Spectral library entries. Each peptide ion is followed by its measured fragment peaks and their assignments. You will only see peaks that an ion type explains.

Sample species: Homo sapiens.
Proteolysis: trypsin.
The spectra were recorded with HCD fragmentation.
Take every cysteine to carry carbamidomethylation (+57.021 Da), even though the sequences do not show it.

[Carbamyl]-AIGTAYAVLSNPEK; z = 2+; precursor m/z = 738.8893
	147.113=184 y1
	173.128=511 int(LS-CO)
	200.139=160 a2
	201.123=583 int(LS)
	228.134=350 b2
	285.155=392 b3
	368.192=421 b4-H2O
	373.208=656 y3
	386.202=198 b4
	439.230=652 b5-H2O
	457.239=245 b5
	487.250=302 y4
	574.281=543 y5
	620.301=270 b6
	687.366=580 y6
	691.345=246 b7
	786.434=612 y7
	857.473=776 y8
	1020.536=999 y9
	1091.573=418 y10
	1192.619=197 y11
	1249.637=392 y12
Conf.: confident, 99%